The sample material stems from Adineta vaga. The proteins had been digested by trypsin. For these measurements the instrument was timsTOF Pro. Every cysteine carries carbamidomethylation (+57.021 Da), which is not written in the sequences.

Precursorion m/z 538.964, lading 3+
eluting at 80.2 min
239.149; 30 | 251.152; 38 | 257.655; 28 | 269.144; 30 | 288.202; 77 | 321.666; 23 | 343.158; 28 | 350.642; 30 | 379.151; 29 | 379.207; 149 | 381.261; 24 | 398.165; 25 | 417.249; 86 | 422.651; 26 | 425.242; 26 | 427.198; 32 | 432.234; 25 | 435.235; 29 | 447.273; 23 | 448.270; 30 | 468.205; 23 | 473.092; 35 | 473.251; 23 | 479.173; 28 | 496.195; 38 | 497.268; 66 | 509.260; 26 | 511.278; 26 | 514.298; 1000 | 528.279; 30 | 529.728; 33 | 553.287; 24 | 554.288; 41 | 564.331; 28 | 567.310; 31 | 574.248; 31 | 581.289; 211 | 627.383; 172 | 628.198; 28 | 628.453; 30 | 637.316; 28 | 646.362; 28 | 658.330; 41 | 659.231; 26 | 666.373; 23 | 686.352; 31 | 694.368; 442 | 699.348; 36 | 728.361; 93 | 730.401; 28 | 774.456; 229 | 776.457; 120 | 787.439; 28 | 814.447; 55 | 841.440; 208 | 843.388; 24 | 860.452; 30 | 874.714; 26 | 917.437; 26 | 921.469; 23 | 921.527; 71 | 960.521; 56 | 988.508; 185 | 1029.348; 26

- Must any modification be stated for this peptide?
  Modifications to report: none.

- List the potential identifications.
  LHQMALFFIPEIR
Estimated probability: 99%

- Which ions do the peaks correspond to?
  m/z 288.202: y2
m/z 417.249: y3
m/z 514.298: y4
m/z 257.655: y4++
m/z 627.383: y5
m/z 774.456: y6
m/z 921.527: y7
m/z 251.152: b2
m/z 379.207: b3
m/z 581.289: b5
m/z 694.368: b6
m/z 841.440: b7
m/z 988.508: b8
m/z 497.268: y4-NH3
m/z 666.373: a6
m/z 468.205: int HQMA

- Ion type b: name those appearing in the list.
  b2, b3, b5, b6, b7 and b8.

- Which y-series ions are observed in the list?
  y2, y3, y4, y5, y6 and y7.

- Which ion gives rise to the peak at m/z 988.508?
  At m/z 988.508 the ion is b8, which denotes the first 8 residues (LHQMALFF), charge 1+.